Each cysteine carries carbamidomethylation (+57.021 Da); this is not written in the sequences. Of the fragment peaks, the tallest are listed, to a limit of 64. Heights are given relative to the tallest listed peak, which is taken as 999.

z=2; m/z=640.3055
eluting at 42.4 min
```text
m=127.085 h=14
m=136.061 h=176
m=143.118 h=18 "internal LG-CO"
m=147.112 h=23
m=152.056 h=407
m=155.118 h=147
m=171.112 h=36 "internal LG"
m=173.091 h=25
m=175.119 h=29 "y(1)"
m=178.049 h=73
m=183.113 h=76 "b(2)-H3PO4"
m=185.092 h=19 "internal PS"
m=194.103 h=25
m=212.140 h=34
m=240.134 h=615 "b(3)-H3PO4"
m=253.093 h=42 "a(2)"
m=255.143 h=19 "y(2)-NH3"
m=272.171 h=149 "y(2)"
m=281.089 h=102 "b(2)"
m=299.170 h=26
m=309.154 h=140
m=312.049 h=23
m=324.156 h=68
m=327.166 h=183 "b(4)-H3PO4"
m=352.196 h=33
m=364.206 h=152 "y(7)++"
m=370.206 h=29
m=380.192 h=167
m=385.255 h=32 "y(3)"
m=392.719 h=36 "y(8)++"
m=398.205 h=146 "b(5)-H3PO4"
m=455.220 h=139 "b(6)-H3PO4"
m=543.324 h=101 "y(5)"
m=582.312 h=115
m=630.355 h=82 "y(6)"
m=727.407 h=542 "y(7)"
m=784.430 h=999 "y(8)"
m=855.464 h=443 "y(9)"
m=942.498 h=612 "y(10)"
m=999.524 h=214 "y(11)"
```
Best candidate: S[+79.9663]LGSAGPSGTLPR
Estimated confidence: 99%
Mods: phosphorylation on S1
Calculated monoisotopic mass: 1278.5969 Da
Error: -0.4 ppm
From protein: RelA-associated inhibitor (PPP1R13L, Q8WUF5)
Position in protein: 332-344
Protein's organism: Homo sapiens
Neutral mass: 1278.596 Da
Order not shown by the fragments: S1-L2, G9-T10

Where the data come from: The sample analysed here came from Homo sapiens. The sample: material: cancer cell line. The proteins underwent trypsin digestion. Acquired on Q Exactive Plus.